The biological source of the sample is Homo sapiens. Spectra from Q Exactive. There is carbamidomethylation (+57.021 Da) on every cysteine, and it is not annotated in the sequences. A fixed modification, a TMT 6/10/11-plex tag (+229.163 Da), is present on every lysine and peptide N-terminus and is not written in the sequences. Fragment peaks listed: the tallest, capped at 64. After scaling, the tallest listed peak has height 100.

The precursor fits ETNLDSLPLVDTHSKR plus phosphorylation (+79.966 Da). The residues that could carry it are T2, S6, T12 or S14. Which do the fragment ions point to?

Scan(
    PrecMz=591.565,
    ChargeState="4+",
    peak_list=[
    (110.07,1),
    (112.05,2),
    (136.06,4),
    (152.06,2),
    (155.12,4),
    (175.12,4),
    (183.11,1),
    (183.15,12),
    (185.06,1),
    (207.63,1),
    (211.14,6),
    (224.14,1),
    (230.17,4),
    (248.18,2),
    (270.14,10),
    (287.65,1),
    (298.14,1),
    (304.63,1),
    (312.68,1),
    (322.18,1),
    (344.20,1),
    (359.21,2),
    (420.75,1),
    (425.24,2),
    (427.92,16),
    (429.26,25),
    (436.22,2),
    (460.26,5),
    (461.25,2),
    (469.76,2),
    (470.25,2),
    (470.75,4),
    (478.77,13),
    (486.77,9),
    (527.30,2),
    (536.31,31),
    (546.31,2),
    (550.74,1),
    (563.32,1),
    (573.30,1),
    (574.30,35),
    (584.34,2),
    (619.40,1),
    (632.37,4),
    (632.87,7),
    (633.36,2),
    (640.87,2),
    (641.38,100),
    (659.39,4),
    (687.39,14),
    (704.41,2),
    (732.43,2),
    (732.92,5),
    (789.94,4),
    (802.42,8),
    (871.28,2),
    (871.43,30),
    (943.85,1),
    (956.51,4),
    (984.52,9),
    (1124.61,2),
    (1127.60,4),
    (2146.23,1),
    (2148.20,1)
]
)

The modification is assigned to S6: ETNLDS[Phospho]LPLVDTHSKR. Compatible with b3 at 574.30, b4 at 687.39 and b5 at 802.42: S6. Not compatible: T2. Agreement with y5++ at 429.26, y7++ at 536.31 and y9++ at 641.38 is found for S6 but not for T12. Modification at S6 explains y5++ at 429.26, y7++ at 536.31 and y9++ at 641.38; modification at S14 does not.

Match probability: 99%
Annotated peaks: y1 175.12, y5++ 429.26, y6++ 486.77, y7++ 536.31, y9++ 641.38, y9+++ 427.92, b1 359.21, b2 460.26, b3 574.30, b4 687.39, b5 802.42, y5-NH3++ 420.75, y7-H2O++ 527.30, y8-NH3++ 584.34, y9-H2O++ 632.37, y9-NH3++ 632.87, y11-H3PO4++ 732.43, y12-H3PO4++ 789.94, b6-H3PO4 871.43, b7-H3PO4 984.52, a3 546.31, a4 659.39, internal LP-CO 183.15, internal LP 211.14, internal PLVD 425.24, imm(H) 110.07, intact tag 230.17, y9-NH3++ iso1 633.36